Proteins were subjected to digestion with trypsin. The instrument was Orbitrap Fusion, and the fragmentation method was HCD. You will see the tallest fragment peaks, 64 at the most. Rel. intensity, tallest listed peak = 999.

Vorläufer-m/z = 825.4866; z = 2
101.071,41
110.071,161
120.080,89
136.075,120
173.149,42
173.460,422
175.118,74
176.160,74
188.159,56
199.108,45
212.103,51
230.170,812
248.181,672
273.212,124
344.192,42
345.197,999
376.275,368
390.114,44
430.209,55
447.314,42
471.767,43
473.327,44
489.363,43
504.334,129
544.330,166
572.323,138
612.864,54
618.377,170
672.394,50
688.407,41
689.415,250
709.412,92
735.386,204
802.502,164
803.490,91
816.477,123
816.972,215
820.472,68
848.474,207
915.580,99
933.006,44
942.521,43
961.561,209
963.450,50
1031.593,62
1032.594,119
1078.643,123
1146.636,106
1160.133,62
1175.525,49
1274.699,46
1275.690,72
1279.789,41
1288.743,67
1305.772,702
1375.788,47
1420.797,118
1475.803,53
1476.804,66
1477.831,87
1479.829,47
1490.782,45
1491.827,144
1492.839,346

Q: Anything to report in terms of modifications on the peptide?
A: Yes. Modification list: a TMT 6/10/11-plex tag on the N-terminus, deamidation on N1 and a TMT 6/10/11-plex tag on K11.

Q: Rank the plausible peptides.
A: (tmt)-N(deam)GGIYLLANQK(tmt)
Match confidence: 0.99

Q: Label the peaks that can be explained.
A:
| m/z | ion |
|---|---|
| 101.07 | imm Q |
| 136.08 | imm Y |
| 230.17 | cleaved tag |
| 345.20 | b1 |
| 376.28 | y1 |
| 504.33 | y2 |
| 544.33 | a4 |
| 572.32 | b4 |
| 618.38 | y3 |
| 672.39 | y4-NH3 |
| 689.42 | y4 |
| 735.39 | b5 |
| 802.50 | y5 |
| 816.48 | parent-H2O^2 |
| 816.97 | parent-NH3^2 |
| 820.47 | a6 |
| 848.47 | b6 |
| 915.58 | y6 |
| 961.56 | b7 |
| 1032.59 | b8 |
| 1078.64 | y7 |
| 1146.64 | b9 |
| 1274.70 | b10 |
| 1288.74 | y10-NH3 |
| 1305.77 | y10 |

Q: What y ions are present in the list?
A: y1, y2, y3, y4, y5, y6, y7 and y10.

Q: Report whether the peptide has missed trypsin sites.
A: Zero missed sites.

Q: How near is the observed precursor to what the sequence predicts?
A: By calculation the m/z is 825.4850, which means an error of +2.0 ppm.